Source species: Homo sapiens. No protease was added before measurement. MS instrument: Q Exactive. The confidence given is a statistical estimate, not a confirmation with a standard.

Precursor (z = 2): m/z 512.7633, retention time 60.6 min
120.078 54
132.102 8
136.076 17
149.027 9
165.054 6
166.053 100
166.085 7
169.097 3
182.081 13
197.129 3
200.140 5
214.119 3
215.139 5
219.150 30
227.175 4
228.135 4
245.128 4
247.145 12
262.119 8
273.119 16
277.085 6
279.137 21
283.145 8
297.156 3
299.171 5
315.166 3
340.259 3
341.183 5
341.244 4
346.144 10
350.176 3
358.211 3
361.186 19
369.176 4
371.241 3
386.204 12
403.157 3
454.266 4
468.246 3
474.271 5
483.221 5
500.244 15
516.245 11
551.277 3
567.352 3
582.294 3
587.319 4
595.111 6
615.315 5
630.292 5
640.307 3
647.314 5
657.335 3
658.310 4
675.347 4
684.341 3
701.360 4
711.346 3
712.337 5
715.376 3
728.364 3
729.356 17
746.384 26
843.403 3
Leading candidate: VFNLSNAIM[+15.9949] (confident, 99%)
Calculated monoisotopic mass: 1023.5059 Da; Backbone bonds with an ion: 6 of 8; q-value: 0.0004; Neutral mass: 1023.512 Da; Order taken from the database: V1-F2, S5-N6
Peaks accounted for: y1 (166.053), y2 (279.137), y3 (350.176), b2 (247.145), b3 (361.186), b4 (474.271), b6 (675.347), b7 (746.384), y2-CH4SO (215.139), y6-NH3 (647.314), b6-H2O (657.335), b7-NH3 (729.356), a2 (219.150), internal-NL-CO (200.140), internal-NL (228.135), internal-FN (262.119), internal-SNA (273.119), internal-NLS-H2O (297.156), internal-NAI (299.171), internal-NLS (315.166), internal-LSNA (386.204)